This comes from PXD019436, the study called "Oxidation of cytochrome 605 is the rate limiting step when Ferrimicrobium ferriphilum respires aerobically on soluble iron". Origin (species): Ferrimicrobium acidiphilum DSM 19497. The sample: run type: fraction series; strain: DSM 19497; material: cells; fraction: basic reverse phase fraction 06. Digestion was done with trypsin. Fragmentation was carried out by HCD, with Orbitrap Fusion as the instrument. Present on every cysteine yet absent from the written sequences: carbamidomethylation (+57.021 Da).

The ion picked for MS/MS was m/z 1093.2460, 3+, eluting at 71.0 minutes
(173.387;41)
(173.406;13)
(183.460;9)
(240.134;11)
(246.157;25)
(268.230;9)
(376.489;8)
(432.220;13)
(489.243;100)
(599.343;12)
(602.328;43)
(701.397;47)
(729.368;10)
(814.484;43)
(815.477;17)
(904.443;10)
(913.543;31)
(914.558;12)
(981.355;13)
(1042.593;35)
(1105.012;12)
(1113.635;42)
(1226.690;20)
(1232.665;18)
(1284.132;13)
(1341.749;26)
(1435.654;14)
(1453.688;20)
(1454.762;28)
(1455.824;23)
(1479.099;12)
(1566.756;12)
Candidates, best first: {"GSIFNYDLTEALELGSLLDIAEVLVLGADAR": 0.90}
Molecular formula: C147H237N35O49
Monoisotopic mass: 3276.7129 Da
Error: +1.0 ppm
Share of listed intensity explained: 67%
Bonds covered: 13 of 30
Organism: Ferrimicrobium acidiphilum
Order not shown by the fragments: G1-E13, G15-L18, A28-D29, A30-R31
Labelled peaks:
y2	246.157
y4	432.220
y5	489.243
y6	602.328
y7	701.397
y8	814.484
y9	913.543
y10	1042.593
y11	1113.635
y12	1226.690
y13	1341.749
b13	1453.688
b14	1566.756
y24-NH3++	1232.665
b3-H2O	240.134
b13-H2O	1435.654